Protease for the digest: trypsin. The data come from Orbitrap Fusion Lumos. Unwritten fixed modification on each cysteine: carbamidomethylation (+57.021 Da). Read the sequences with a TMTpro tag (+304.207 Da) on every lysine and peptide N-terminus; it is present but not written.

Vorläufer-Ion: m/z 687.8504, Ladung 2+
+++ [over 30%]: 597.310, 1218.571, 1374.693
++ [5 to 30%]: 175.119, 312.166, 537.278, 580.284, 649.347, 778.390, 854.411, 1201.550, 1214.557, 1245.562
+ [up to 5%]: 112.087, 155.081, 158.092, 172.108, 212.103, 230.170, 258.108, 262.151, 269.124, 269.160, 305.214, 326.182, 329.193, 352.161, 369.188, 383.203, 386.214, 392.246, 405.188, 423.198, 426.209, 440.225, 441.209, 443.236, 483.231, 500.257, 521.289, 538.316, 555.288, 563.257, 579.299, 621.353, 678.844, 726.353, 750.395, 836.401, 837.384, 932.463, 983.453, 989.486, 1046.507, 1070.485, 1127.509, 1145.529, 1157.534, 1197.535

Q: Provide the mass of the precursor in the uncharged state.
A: It is 1373.686 Da, since (m/z − 1.00728) × 2 gives that value.

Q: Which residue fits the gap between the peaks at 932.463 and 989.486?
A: The spacing comes out at 57.023. That corresponds to glycine (G), residue mass 57.021.

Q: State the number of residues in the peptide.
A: The peptide has 11 residues.

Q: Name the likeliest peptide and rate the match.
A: SEQEPGGGPGR
Conf.: 99%
Runners-up: -

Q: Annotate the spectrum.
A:
immonium R-NH3 112.087
y1-NH3 158.092
y1 175.119
int(PGG) 212.103
int(PGGG) 269.124
cleaved tag 305.214
y3-NH3 312.166
y3 329.193
y4-NH3 369.188
y4 386.214
b1 392.246
int(PGGGPG) 423.198
y5-NH3 426.209
y5 443.236
y6-NH3 483.231
y6 500.257
b2 521.289
y7-NH3 580.284
y7 597.310
a3 621.353
b3 649.347
precursor-H2O(2+) 678.844
y8 726.353
a4 750.395
b4 778.390
y9-H2O 836.401
y9-NH3 837.384
y9 854.411
b6 932.463
y10 983.453
b7 989.486
b8 1046.507
precursor 1374.693

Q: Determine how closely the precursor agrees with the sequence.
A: The error is +0.2 ppm, given a calculated m/z of 687.8503.